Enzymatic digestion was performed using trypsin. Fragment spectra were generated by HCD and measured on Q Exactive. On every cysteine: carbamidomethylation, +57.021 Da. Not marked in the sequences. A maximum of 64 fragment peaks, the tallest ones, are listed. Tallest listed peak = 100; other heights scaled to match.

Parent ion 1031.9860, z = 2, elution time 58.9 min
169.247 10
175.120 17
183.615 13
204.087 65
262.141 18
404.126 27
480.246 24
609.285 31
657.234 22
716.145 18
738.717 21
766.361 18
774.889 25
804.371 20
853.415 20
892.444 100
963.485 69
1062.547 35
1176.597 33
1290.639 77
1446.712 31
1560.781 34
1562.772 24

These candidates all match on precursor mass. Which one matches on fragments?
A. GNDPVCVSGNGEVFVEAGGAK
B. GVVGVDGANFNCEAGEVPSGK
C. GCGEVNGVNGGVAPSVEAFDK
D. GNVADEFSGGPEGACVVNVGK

Result: C, GCGEVNGVNGGVAPSVEAFDK.

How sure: 0.99
Matched peaks: 262.141 (y2), 404.126 (b4), 480.246 (y4), 609.285 (y5), 657.234 (b7-17), 892.444 (y8), 963.485 (y9), 1062.547 (y10), 1176.597 (y12), 1290.639 (y13), 1446.712 (y15), 1560.781 (y16)